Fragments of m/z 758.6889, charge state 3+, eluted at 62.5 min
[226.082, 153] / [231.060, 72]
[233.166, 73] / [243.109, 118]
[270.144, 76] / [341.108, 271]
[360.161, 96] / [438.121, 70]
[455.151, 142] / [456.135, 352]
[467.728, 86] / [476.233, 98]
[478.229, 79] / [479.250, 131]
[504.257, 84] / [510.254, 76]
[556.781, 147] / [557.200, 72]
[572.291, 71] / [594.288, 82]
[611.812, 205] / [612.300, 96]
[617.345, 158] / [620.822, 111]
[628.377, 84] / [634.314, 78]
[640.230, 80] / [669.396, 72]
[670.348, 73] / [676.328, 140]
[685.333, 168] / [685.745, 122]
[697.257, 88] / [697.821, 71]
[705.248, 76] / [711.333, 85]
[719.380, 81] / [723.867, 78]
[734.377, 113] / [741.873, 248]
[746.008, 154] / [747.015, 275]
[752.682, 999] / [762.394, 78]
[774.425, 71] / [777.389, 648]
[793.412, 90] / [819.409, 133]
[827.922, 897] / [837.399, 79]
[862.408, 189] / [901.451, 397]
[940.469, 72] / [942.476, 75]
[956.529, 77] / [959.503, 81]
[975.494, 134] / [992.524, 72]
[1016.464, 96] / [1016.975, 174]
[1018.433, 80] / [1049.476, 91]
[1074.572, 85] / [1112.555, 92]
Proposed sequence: QNDDFTALEQHIEDLTQEK
Match probability: 99%
Chemical formula: C96H148N26O38
Calculated mass: 2273.0448 Da
Share of listed intensity explained: 61%
Bonds covered: 9 of 18
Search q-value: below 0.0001
Order not fixed by the main ion series: Q1-N2, E9-Q10, E13-K19
Assignments:
ion	m/z
y7	862.408
y8	975.494
y9	1112.555
y9(2+)	556.781
y11(2+)	685.333
y12(2+)	741.873
y13(2+)	777.389
y14(2+)	827.922
y15(2+)	901.451
y17(2+)	1016.464
b2	243.109
y8-H2O(2+)	479.250
y10-H2O(2+)	611.812
y10-NH3(2+)	612.300
y11-H2O(2+)	676.328
y14-NH3(2+)	819.409
b2-NH3	226.082
b3-NH3	341.108
b4-H2O	455.151
b4-NH3	456.135
b12-H2O(2+)	697.821
prec-H2O(3+)	752.682
int. DD	231.060

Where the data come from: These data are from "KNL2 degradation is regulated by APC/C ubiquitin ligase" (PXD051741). Species of origin: Arabidopsis thaliana. Proteins were proteolysed with trypsin. Spectrometer: maXis.